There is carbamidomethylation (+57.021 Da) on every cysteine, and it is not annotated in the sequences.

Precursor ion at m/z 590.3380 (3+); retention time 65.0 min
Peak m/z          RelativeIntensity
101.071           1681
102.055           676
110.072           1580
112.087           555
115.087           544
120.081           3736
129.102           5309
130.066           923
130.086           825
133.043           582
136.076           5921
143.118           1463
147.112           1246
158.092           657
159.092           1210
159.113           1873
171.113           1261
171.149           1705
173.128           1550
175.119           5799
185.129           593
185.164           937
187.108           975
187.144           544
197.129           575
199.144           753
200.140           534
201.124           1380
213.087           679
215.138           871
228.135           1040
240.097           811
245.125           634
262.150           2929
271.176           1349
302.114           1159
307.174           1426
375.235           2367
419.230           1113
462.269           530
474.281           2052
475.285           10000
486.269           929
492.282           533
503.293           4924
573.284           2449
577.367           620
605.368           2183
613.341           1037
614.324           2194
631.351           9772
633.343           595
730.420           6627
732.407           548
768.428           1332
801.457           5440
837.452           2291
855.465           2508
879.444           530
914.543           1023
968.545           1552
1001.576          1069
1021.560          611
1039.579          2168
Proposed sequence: KVYTLYSLAVQQLSR
Posterior probability: 0.99
Modifications: none | Calculated mass: 1767.9883 Da | Explained intensity: 64% | Protein's organism: Homo sapiens | Measured neutral mass: 1767.992 Da | Order not fixed by the main ion series: K1-T4
Labelled peaks:
101.071,imm(Q)
112.087,imm(R-17)
136.076,imm(Y)
143.118,internal AV-28
158.092,y_1-17
171.113,internal AV
173.128,internal SL-28
175.119,y_1
185.129,internal LA
187.144,internal TL-28
197.129,internal TL-18
200.140,internal VQ-28
201.124,internal SL
215.138,internal TL
228.135,internal VQ
245.125,y_2-17
262.150,y_2
307.174,y_5-18^2
375.235,y_3
419.230,b_7-18^2
486.269,y_4-17
492.282,b_4
503.293,y_4
577.367,a_5
605.368,b_5
613.341,y_5-18
614.324,y_5-17
631.351,y_5
730.420,y_6
768.428,b_6
801.457,y_7
837.452,b_7-18
855.465,b_7
914.543,y_8
968.545,b_8
1001.576,y_9
1039.579,b_9

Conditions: The biological material was derived from Homo sapiens. Conditions of this sample: material: ejaculated spermatozoa. The protease used was trypsin. Ions fragmented via HCD.